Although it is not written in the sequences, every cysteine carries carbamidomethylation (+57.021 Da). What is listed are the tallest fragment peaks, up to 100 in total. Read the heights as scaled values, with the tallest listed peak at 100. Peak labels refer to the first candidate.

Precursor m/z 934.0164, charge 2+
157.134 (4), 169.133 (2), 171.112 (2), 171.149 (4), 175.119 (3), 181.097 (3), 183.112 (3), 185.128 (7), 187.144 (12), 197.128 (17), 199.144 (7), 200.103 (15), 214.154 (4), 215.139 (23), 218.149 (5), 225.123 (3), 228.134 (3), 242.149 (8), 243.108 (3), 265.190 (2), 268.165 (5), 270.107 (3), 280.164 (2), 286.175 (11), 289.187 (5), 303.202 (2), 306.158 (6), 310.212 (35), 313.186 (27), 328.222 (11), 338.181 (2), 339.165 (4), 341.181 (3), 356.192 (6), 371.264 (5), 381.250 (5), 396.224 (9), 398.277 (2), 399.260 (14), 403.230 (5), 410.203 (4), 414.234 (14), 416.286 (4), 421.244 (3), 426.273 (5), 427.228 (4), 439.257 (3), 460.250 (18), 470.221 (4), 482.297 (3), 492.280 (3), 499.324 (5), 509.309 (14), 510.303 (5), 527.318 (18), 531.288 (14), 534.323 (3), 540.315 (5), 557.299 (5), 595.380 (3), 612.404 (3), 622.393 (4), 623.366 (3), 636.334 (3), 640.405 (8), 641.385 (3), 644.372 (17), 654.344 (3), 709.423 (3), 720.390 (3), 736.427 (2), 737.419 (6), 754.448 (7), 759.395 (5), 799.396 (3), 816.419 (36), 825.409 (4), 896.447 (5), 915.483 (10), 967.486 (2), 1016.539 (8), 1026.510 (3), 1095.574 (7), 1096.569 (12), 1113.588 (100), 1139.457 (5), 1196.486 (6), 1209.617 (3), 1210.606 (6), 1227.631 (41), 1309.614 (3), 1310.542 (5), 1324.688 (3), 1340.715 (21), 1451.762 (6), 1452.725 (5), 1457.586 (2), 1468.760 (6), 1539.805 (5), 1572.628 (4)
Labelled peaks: 157.134 LA-CO internal; 185.128 LA internal; 187.144 a2; 197.128 b2-H2O; 200.103 AQ internal; 214.154 QL-CO internal; 215.139 b2; 218.149 y2; 228.134 LN internal; 242.149 QL internal; 243.108 AGN internal; 268.165 TLA-H2O internal; 286.175 TLA internal; 289.187 y3; 310.212 b3-H2O; 313.186 LAQ internal; 328.222 b3; 356.192 QLN internal; 371.264 a4; 381.250 b4-H2O; 399.260 b4; 403.230 y4; 414.234 TLAQ internal; 426.273 LAQL internal; 427.228 AQLN internal; 460.250 y5; 470.221 PTVGD internal; 499.324 a5; 509.309 b5-H2O; 527.318 b5; 531.288 y6; 557.299 y12++; 612.404 a6; 622.393 b6-H2O; 640.405 b6; 644.372 y7; 737.419 b7-NH3; 754.448 b7; 759.395 y8; 799.396 y9-NH3; 816.419 y9; 915.483 y10; 1016.539 y11; 1095.574 y12-H2O; 1096.569 y12-NH3; 1113.588 y12; 1209.617 y13-H2O; 1210.606 y13-NH3; 1227.631 y13; 1340.715 y14; 1539.805 y16
Proposed peptides:
  ITLAQLNPTVGDLAGNAAK [confident, 99%]
Molecular formula: C81H139N23O27; Calculated monoisotopic mass: 1866.0211 Da; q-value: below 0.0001; Residues the ladder does not order: I1-T2, A18-K19

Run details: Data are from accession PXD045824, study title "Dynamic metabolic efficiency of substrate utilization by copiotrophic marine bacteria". The study covers Alteromonas macleodii and Ruegeria pomeroyi DSS-3. Experimental condition: strain: DSS-3; material: cells; medium: acetate. Proteolytic enzyme: trypsin. Instrument: Orbitrap Fusion.